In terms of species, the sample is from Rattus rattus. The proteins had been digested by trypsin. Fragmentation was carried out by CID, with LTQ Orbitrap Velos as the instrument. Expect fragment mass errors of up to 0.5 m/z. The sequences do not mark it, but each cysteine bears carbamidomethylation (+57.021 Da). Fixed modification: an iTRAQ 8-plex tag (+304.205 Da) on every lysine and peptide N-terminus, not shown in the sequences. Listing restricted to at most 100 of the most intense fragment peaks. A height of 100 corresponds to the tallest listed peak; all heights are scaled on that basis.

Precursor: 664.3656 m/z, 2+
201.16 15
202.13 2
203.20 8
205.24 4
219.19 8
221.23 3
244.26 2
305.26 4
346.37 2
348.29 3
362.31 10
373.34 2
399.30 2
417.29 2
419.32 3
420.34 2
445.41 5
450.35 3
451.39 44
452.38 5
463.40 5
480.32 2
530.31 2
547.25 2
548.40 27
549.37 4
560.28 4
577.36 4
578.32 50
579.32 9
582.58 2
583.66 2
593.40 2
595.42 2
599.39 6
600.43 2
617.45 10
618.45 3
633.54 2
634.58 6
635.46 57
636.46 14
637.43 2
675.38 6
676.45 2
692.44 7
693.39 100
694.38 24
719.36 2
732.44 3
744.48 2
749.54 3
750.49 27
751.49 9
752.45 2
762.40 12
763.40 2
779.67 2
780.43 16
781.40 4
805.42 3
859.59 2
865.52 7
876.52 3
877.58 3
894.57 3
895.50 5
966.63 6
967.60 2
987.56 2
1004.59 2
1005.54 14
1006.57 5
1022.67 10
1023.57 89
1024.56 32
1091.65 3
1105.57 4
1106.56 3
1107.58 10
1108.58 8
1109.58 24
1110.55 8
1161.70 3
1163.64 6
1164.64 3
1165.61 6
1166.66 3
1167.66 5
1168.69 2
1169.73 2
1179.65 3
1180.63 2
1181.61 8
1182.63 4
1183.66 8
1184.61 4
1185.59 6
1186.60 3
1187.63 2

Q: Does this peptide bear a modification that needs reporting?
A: No.

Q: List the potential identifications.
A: GTDDSPK 99%

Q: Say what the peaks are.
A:
- b4, 693.39
- y3, 635.46
- b3, 578.32
- y1, 451.39
- y2, 548.40
- y4, 750.49
- b4 isotope, 694.38
- b5, 780.43
- y3 isotope, 636.46
- b5-H2O, 762.40
- y3-H2O, 617.45
- b1, 362.31
- b3 isotope, 579.32
- y4 isotope, 751.49
- y5, 865.52
- y6, 966.63
- b4-H2O, 675.38
- y1 isotope, 452.38
- b2, 463.40
- b2-H2O, 445.41
- y2 isotope, 549.37
- b5 isotope, 781.40
- b3-H2O, 560.28
- y4-H2O, 732.44
- b6, 877.58
- b5-H2O isotope, 763.40
- b4-H2O isotope, 676.45
- y6 isotope, 967.60

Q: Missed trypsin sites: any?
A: Count: 0.

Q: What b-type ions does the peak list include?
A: b1, b2, b3, b4, b5 and b6.

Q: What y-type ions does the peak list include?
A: y1, y2, y3, y4, y5 and y6.